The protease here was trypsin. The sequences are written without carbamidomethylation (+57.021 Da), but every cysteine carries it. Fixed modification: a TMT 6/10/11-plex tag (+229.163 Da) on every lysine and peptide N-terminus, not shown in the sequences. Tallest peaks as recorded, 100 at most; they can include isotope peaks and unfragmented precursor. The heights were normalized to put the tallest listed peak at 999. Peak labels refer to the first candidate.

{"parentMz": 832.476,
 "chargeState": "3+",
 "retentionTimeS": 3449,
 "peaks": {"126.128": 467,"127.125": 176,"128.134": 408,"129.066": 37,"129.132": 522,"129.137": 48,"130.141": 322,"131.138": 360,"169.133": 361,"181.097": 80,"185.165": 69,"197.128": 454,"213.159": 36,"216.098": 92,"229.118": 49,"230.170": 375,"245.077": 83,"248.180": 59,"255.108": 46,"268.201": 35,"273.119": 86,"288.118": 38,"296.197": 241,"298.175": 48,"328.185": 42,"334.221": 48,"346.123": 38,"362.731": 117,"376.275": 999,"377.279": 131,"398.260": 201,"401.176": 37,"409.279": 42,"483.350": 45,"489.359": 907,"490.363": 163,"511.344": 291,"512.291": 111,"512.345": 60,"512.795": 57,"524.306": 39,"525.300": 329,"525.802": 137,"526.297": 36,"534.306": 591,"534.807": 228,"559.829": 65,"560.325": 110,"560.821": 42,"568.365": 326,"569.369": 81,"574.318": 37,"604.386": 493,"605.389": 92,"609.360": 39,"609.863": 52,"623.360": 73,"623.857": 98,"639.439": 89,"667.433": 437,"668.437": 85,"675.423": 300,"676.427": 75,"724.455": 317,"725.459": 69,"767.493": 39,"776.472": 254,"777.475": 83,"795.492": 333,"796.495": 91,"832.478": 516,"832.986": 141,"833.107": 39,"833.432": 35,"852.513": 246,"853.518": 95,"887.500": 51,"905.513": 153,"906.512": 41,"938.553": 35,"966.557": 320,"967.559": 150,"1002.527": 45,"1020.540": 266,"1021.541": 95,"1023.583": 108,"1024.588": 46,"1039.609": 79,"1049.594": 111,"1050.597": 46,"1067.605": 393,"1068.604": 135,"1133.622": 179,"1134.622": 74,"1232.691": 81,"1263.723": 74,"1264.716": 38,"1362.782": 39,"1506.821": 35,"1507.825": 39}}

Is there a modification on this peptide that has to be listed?
The answer is no.

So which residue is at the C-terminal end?
K (lysine).

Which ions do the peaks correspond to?
376.28 -> y1, 489.36 -> y2, 129.13 -> reporter, 832.48 -> precursor+++, 604.39 -> y3, 126.13 -> reporter, 197.13 -> int PV, 667.43 -> b5, 128.13 -> reporter, 1067.61 -> b10, 230.17 -> intact tag, 169.13 -> int PV-CO, 131.14 -> reporter, 795.49 -> b7, 568.37 -> b4, 130.14 -> reporter, 966.56 -> b9, 724.46 -> b6, 675.42 -> y4, 511.34 -> b3, 1020.54 -> y7, 776.47 -> y5, 852.51 -> b8, 296.20 -> int PVV, 398.26 -> b2, 1133.62 -> y8, 127.13 -> reporter, 490.36 -> y2 isotope, 905.51 -> y6, 967.56 -> b9 isotope, 1068.60 -> b10 isotope, 377.28 -> y1 isotope, 1021.54 -> y7 isotope, 853.52 -> b8 isotope, 605.39 -> y3 isotope, 216.10 -> int NT, 796.50 -> b7 isotope, 639.44 -> a5, 273.12 -> int GNT, 668.44 -> b5 isotope, 777.48 -> y5 isotope, 245.08 -> int DE, 569.37 -> b4 isotope, 1232.69 -> y9, 1039.61 -> a10, 676.43 -> y4 isotope, 1134.62 -> y8 isotope, 1263.72 -> b12, 185.17 -> int VI-CO, 725.46 -> b6 isotope, 512.35 -> b3 isotope, 887.50 -> y6-H2O, 229.12 -> int ID, 298.18 -> int TPV, 129.14 -> reporter, 255.11 -> int GNT-H2O, 483.35 -> a3, 1002.53 -> y7-H2O, 328.19 -> int VID, 409.28 -> int PVVI, 906.51 -> y6 isotope, 524.31 -> int PVVID, 767.49 -> a7, 1362.78 -> b13, 346.12 -> int DET, 288.12 -> int TAD, 1264.72 -> b12 isotope, 129.07 -> int GA, 213.16 -> int VI

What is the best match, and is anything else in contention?
1. PAIGVGAGNTPVVIDETADIK [firm]

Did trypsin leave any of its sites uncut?
Missed sites: 0.

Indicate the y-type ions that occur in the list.
y1, y2, y3, y4, y5, y6, y7, y8 and y9.

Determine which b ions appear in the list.
b2, b3, b4, b5, b6, b7, b8, b9, b10, b12 and b13.